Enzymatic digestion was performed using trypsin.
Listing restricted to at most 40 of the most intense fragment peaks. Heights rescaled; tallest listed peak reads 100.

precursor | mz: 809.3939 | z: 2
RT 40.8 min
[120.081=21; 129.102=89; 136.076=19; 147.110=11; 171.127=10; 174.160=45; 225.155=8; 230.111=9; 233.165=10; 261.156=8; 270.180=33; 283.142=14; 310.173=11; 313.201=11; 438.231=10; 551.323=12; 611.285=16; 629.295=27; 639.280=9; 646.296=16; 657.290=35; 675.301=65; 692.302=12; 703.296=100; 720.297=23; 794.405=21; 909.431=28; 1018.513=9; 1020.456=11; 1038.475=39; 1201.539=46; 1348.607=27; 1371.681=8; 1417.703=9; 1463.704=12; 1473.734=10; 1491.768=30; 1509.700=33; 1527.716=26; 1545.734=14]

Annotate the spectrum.
129.102 (a2), 1201.539 (y10), 1038.475 (y9), 270.180 (b3), 909.431 (y8), 1348.607 (y11), 120.081 (immonium F), 794.405 (y7), 136.076 (immonium Y), 551.323 (y4), 310.173 (y2), 147.110 (y1), 1020.456 (y9-H2O), 438.231 (y3)

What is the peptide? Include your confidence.
GVIFYEN[Deamidated]GGELQYK (prob. 99%)

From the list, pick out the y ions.
y1, y2, y3, y4, y7, y8, y9, y10 and y11.